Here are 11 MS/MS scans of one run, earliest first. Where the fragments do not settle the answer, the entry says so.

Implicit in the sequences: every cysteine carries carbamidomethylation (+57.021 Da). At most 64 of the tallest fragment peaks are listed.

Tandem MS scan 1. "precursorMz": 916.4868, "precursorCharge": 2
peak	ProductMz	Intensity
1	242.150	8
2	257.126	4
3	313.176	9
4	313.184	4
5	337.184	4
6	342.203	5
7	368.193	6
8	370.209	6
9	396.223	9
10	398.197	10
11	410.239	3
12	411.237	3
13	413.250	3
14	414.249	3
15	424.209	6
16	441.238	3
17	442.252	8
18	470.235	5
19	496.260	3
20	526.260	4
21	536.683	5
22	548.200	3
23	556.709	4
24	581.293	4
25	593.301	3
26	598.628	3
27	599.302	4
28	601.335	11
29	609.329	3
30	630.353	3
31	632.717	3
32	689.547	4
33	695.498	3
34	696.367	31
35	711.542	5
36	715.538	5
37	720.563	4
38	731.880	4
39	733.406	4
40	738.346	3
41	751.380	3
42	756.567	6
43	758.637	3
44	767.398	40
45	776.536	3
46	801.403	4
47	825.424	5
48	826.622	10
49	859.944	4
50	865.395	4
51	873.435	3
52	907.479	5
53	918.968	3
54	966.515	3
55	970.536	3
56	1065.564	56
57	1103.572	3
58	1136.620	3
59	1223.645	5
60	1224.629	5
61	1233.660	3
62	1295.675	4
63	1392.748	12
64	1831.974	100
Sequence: LQGAAPASAPPAAQPAQSAK (0.70) / none of these (0.30)
Peak assignments: 601.335 (y6); 1065.564 (y11); 1136.620 (y12); 1223.645 (y13); 731.880 (y16++); 859.944 (y19++); 242.150 (b2); 370.209 (b4); 441.238 (b5); 609.329 (b7); 696.367 (b8); 767.398 (b9); 1103.572 (b13); 413.250 (a5); 907.479 (precursor-H2O++); 1831.974 (precursor); 257.126 (QGA internal); 368.193 (PAAQ internal)

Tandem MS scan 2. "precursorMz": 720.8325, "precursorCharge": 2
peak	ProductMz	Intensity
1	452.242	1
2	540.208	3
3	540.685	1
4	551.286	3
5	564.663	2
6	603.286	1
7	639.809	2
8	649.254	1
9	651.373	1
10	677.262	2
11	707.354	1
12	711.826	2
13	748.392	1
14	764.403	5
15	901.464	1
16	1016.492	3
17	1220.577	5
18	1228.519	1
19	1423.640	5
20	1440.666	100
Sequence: YGGFDHNVQTFR (0.90)
Molecular formula: C65H89N19O19
Monoisotopic mass: 1439.6582 Da
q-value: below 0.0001
Peak assignments: 551.286 (y4); 764.403 (y6); 901.464 (y7); 1016.492 (y8); 1220.577 (y10); 540.208 (b5); 677.262 (b6); 711.826 (precursor-H2O++); 1440.666 (precursor)

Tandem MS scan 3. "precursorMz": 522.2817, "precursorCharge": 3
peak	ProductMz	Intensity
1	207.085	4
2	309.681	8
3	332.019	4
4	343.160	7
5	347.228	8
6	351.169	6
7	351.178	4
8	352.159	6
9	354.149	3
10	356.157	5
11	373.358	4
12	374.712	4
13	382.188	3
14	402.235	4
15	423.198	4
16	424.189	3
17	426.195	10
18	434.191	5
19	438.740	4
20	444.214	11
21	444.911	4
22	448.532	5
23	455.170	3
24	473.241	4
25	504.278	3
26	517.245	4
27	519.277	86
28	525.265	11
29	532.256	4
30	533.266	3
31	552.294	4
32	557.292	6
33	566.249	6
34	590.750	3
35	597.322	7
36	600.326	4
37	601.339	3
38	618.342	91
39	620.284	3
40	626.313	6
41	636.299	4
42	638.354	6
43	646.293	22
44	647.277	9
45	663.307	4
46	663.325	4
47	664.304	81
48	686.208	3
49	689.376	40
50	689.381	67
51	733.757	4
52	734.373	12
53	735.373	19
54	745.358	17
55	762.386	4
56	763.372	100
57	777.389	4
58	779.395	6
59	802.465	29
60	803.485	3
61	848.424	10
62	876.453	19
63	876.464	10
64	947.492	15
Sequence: VNHPSQ[Deamidated]VLAVGDTVK (0.85) / VN[Deamidated]HPSQVLAVGDTVK (0.15)
Localization is not certain.
Molecular formula: C68H113N19O23
Monoisotopic mass: 1563.8257 Da
Peak assignments (best match): 347.228 (y3); 519.277 (y5); 618.342 (y6); 689.381 (y7); 802.465 (y8); 351.178 (b3); 664.304 (b6); 763.372 (b7); 382.188 (b7++); 876.453 (b8); 947.492 (b9); 552.294 (b11++); 517.245 (b5-H2O); 646.293 (b6-H2O); 647.277 (b6-NH3); 745.358 (b7-H2O); 735.373 (a7); 343.160 (AVGD internal); 597.322 (PSQ[Deamidated]VLA internal)

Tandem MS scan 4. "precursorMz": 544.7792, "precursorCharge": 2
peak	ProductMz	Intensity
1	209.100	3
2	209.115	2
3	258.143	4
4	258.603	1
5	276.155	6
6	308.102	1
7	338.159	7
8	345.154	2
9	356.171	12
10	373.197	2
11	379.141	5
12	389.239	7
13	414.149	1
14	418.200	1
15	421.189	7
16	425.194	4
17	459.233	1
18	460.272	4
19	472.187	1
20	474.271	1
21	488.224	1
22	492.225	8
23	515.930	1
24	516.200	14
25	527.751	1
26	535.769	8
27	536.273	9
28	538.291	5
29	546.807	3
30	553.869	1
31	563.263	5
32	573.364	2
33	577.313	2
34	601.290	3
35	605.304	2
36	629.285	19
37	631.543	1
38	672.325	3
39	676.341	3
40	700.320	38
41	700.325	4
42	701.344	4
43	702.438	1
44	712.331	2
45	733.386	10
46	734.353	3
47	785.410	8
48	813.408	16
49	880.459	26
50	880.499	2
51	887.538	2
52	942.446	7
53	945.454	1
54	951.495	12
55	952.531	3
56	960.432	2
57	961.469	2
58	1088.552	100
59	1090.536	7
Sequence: HAFCLAIEK (0.99)
Molecular formula: C49H77N13O13S
Monoisotopic mass: 1087.5485 Da
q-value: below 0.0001
Peak assignments: 276.155 (y2); 389.239 (y3); 460.272 (y4); 573.364 (y5); 733.386 (y6); 880.459 (y7); 951.495 (y8); 209.100 (b2); 356.171 (b3); 516.200 (b4); 258.603 (b4++); 629.285 (b5); 700.325 (b6); 813.408 (b7); 942.446 (b8); 258.143 (y2-H2O); 338.159 (b3-H2O); 601.290 (a5); 672.325 (a6); 785.410 (a7); 535.769 (precursor-H2O++); 536.273 (precursor-NH3++); 1088.552 (precursor); 379.141 (AFC internal); 421.189 (FCL internal); 492.225 (AFCL internal)

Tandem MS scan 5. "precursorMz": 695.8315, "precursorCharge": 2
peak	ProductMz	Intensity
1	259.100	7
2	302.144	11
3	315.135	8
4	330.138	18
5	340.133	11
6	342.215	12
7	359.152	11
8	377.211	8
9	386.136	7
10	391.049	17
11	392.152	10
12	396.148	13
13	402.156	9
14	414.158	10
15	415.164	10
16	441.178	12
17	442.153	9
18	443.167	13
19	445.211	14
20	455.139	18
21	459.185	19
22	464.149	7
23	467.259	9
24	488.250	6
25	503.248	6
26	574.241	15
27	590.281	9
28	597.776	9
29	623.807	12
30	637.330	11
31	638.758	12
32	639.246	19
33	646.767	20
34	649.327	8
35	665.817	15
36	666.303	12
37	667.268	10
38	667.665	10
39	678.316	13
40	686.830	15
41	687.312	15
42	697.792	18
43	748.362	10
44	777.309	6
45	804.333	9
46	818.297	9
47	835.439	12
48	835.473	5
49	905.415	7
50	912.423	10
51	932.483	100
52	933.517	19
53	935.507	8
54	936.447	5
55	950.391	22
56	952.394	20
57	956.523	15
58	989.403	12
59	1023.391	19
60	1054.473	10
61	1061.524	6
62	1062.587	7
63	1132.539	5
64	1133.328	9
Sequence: GSNAEPGDFVIER (0.75) / none of these (0.25)
Peak assignments: 835.439 (y7); 932.483 (y8); 1061.524 (y9); 623.807 (y11++); 259.100 (b3); 330.138 (b4); 459.185 (b5); 441.178 (b5-H2O); 442.153 (b5-NH3); 302.144 (a4); 686.830 (precursor-H2O++); 687.312 (precursor-NH3++)

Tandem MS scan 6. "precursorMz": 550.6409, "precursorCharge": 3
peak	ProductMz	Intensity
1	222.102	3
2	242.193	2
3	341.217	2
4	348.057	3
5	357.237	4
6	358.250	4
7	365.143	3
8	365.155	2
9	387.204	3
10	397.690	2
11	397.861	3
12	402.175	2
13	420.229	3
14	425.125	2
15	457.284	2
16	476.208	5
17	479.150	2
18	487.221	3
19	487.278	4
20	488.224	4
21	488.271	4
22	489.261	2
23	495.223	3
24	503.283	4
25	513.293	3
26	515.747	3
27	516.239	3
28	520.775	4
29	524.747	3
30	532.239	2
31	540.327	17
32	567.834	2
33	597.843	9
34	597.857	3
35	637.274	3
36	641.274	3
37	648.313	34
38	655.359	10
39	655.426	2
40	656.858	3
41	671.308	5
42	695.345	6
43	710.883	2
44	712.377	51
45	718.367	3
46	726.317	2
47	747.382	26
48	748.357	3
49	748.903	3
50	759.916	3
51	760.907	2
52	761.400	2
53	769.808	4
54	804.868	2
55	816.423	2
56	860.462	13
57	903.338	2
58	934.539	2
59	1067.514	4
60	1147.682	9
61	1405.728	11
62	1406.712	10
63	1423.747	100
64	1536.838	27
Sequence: LLNDN[Deamidated]GLRPAVEPLK (0.60) / none of these (0.40)
Peak assignments: 540.327 (y10++); 597.843 (y11++); 655.359 (y12++); 1423.747 (y13); 712.377 (y13++); 1536.838 (y14); 341.217 (b3); 1405.728 (y13-H2O); 1406.712 (y13-NH3); 759.916 (y14-H2O++)

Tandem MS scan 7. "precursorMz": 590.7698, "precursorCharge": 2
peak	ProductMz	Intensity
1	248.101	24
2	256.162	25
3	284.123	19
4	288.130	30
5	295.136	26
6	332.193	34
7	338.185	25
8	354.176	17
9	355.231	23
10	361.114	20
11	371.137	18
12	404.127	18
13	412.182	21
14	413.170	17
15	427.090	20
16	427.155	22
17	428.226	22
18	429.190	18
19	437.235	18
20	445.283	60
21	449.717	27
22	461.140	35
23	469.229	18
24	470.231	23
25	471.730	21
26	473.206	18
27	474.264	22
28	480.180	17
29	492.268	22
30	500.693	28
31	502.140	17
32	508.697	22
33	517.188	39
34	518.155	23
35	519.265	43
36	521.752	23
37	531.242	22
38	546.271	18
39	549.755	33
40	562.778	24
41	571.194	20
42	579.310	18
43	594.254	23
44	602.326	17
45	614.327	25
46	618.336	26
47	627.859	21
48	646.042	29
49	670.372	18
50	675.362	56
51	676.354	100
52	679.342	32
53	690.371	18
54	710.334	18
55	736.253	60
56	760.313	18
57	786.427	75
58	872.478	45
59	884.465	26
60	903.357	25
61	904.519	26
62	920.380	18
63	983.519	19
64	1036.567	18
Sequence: not identified

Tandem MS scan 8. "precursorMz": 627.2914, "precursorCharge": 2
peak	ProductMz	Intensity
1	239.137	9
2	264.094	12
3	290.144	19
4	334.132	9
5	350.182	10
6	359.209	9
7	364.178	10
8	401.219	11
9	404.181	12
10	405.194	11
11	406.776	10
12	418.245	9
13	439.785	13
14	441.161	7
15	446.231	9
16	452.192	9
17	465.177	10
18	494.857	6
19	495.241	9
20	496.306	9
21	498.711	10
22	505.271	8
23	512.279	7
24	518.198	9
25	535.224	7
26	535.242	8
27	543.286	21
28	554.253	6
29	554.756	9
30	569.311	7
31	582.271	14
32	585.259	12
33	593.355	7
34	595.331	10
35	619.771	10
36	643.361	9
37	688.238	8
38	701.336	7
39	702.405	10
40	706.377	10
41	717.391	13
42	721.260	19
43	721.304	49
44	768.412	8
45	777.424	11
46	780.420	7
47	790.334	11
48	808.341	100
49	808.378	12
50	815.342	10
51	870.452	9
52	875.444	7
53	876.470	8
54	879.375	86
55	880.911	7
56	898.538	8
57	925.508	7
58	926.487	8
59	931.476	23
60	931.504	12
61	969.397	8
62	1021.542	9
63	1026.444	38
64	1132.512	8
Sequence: GAVFASWMNDR (0.99)
Molecular formula: C55H80N16O16S
Monoisotopic mass: 1252.5659 Da
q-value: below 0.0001
Peak assignments: 290.144 (y2); 404.181 (y3); 535.224 (y4); 721.304 (y5); 808.341 (y6); 879.375 (y7); 1026.444 (y8); 446.231 (b5); 518.198 (y4-NH3); 790.334 (y6-H2O); 554.253 (y9-H2O++); 554.756 (y9-NH3++); 701.336 (b7-H2O); 418.245 (a5)

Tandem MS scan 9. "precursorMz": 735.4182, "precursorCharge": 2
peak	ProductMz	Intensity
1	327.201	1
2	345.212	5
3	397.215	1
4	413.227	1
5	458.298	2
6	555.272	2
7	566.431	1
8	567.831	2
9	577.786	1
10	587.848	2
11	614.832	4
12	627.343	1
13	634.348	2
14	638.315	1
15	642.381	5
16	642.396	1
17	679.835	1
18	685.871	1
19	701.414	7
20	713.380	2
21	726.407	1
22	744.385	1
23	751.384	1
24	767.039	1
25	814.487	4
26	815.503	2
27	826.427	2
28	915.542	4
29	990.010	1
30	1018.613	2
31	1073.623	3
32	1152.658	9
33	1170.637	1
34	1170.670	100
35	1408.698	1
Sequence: AN[Deamidated]IPGTTLGSVLPTK (0.85) / none of these (0.15)
Molecular formula: C65H112N16O22
Monoisotopic mass: 1468.8137 Da
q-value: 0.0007
Peak assignments: 345.212 (y3); 458.298 (y4); 701.414 (y7); 915.542 (y9); 1073.623 (y11); 1170.670 (y12); 642.381 (y13++); 397.215 (b4); 555.272 (b6); 826.427 (b9); 327.201 (y3-H2O); 1152.658 (y12-H2O); 638.315 (b7-H2O); 751.384 (b8-H2O); 726.407 (precursor-H2O++)

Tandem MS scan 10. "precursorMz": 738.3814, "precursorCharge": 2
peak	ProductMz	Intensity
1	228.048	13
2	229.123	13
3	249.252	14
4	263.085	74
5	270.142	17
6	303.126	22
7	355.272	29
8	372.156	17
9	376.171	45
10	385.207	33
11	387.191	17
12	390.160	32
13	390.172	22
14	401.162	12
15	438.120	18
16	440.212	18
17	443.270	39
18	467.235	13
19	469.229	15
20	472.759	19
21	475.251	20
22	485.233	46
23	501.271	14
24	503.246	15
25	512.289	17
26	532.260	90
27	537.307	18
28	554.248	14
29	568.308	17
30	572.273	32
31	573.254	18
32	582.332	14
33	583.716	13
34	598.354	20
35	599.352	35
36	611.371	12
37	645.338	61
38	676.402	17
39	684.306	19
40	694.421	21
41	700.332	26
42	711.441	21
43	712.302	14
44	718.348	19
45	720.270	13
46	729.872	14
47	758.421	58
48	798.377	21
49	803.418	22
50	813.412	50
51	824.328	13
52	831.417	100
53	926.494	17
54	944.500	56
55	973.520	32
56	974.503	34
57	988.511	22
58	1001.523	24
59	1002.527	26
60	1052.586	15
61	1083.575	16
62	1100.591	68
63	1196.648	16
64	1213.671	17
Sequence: SSQSISQIIGVIDE (0.99)
Molecular formula: C62H106N16O25
Monoisotopic mass: 1474.7515 Da
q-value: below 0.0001
Peak assignments: 263.085 (y2); 376.171 (y3); 532.260 (y5); 645.338 (y6); 758.421 (y7); 973.520 (y9); 303.126 (b3); 390.160 (b4); 503.246 (b5); 831.417 (b8); 944.500 (b9); 1001.523 (b10); 1100.591 (b11); 1213.671 (b12); 372.156 (b4-H2O); 485.233 (b5-H2O); 572.273 (b6-H2O); 573.254 (b6-NH3); 700.332 (b7-H2O); 813.412 (b8-H2O); 926.494 (b9-H2O); 1083.575 (b11-NH3); 1196.648 (b12-NH3); 475.251 (a5); 803.418 (a8); 729.872 (precursor-NH3++); 385.207 (GVID internal); 1002.527 (b10 iso1)

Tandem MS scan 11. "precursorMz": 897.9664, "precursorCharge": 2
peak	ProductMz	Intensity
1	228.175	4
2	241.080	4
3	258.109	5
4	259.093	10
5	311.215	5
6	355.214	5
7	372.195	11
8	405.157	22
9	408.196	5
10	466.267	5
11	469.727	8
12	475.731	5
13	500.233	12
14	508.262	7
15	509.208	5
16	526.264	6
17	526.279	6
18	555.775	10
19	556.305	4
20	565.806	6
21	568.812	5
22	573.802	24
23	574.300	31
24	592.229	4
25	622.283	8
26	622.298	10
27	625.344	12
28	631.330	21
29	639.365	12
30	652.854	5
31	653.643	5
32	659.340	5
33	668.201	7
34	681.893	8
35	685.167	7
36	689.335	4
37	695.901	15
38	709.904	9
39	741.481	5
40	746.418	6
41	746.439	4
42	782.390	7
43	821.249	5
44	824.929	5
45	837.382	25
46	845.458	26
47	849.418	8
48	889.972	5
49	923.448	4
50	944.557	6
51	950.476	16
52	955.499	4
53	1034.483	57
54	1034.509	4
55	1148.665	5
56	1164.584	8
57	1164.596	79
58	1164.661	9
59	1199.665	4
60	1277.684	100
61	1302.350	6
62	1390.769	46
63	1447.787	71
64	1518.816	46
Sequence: AGAHGDINTITLLLGAEE (0.99)
Molecular formula: C77H127N21O28
Monoisotopic mass: 1793.9159 Da
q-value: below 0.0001
Peak assignments: 405.157 (y4); 631.330 (y6); 845.458 (y8); 509.208 (b6); 622.298 (b7); 837.382 (b9); 950.476 (b10); 475.731 (b10++); 526.264 (b11++); 1164.596 (b12); 1277.684 (b13); 1390.769 (b14); 1447.787 (b15); 1518.816 (b16); 259.093 (y2-H2O); 500.233 (y5-H2O); 824.929 (y16-H2O++); 1034.483 (b11-NH3); 573.802 (b12-H2O++); 258.109 (GAE internal); 574.300 (b12-H2O++ iso1)

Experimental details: Species sampled: Caulobacter vibrioides NA1000. Recorded for this sample: strain: NA1000; medium: PYE. The digest was prepared with trypsin. The instrument was timsTOF Pro.